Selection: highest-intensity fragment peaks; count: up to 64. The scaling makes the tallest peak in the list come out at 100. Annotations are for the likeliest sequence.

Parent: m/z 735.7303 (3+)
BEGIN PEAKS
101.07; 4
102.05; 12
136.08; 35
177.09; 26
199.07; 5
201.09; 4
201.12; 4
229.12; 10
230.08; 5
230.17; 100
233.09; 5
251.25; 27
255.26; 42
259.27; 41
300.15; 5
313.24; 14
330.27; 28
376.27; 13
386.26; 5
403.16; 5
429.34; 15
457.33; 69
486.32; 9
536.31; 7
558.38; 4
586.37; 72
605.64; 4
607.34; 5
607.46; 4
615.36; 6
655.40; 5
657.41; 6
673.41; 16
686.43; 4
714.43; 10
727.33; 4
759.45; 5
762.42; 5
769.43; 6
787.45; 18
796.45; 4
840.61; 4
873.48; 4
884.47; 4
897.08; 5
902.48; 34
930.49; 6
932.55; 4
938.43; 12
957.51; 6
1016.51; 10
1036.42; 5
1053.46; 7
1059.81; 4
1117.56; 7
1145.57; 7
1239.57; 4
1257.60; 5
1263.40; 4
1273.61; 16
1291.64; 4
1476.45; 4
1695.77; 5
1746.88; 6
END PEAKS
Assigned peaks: 230.17 -> cleaved tag, 586.37 -> b3, 457.33 -> b2, 902.48 -> b6, 330.27 -> a1, 177.09 -> y2, 787.45 -> b5, 673.41 -> b4, 1273.61 -> b9, 429.34 -> a2, 102.05 -> imm. E, 714.43 -> internal EQK[+229.1629]V, 1016.51 -> b7, 1145.57 -> b8, 1117.56 -> a8, 657.41 -> internal K[+229.1629]VEA, 769.43 -> b5-18, 615.36 -> internal EQK[+229.1629], 300.15 -> internal VEA, 759.45 -> a5, 655.40 -> b4-18, 101.07 -> imm. Q, 558.38 -> a3, 932.55 -> y7, 884.47 -> b6-18
Interpretation: K[+229.1629]VESNDNEQK[+229.1629]VEAVSA
Estimated confidence: 0.95
PTMs: a TMT 6/10/11-plex tag on K1 and a TMT 6/10/11-plex tag on K10
Elemental formula: C87[13C]8H159N23[15N]2O34
Calculated mass: 2204.1690 Da
Matched intensity: 59%
Observed mass: 2204.169 Da
Order taken from the database: K1-V2, K10-V14, S15-A16

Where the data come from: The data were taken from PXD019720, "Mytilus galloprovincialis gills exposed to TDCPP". Species: Mytilus galloprovincialis. Digestion of the proteins employed trypsin. Instrument = LTQ Orbitrap Elite.